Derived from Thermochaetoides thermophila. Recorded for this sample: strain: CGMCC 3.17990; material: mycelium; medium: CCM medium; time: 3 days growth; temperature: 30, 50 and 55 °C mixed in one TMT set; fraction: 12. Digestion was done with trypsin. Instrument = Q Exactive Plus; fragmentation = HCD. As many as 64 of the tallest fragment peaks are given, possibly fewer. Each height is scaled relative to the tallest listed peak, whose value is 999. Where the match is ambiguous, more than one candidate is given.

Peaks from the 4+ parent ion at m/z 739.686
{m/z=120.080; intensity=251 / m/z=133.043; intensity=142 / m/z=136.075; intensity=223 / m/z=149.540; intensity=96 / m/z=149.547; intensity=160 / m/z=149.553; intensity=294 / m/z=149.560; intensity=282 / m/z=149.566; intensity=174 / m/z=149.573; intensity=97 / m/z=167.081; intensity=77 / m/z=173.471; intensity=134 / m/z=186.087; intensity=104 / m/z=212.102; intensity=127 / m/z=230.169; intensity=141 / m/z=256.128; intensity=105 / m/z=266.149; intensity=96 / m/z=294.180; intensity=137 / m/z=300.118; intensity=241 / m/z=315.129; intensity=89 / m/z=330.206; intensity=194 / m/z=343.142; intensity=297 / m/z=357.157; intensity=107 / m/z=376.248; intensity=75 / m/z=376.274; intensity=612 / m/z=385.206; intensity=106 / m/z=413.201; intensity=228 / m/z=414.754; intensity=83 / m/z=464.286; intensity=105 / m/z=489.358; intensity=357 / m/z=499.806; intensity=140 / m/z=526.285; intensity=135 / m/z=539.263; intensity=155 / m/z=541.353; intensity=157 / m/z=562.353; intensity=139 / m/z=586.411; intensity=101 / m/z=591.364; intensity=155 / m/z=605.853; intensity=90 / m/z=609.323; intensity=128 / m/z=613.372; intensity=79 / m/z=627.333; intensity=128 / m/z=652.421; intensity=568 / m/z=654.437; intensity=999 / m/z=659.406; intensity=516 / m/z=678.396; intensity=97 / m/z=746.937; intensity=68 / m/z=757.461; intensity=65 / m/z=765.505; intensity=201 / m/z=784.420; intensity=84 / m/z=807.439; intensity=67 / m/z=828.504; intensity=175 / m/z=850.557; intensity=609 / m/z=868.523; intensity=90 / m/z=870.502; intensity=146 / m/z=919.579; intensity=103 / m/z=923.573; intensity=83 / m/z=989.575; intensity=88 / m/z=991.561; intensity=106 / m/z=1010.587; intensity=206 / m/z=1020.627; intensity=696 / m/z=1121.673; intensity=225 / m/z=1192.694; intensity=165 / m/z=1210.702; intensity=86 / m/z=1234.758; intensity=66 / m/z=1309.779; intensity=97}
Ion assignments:
- y1+, 376.274
- y2+, 489.358
- y3+, 652.421
- y4+, 765.505
- y6+, 923.573
- y7+, 1020.627
- y8+, 1121.673
- y9+, 1234.758
- b3+, 541.353
- b4+, 654.437
- b6+, 850.557
- b7+, 1010.587
- b9+, 1210.702
- b10+, 1309.779
- b9-H2O+, 1192.694
- internal-PSA, 256.128
- internal-PSD, 300.118
- internal-PVC[Carbamidomethyl], 357.157
- internal-TVPS, 385.206
- internal-PSDL, 413.201
- internal-PSDLL, 526.285
- internal-PSDLLT, 627.333
- immonium C(cam), 133.043
- immonium Y, 136.075
- tag ion, 230.169
Matches:
#1 [TMT6plex]-PTLLPVC[Carbamidomethyl]VTVPSDLLTPSAIYLK[TMT6plex] [almost certain]
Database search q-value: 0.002
Protein: Anthranilate synthase component I-like protein (CTHT_0045450, G0S9D5)
Protein positions: 237-259
Neutral mass: 2954.715 Da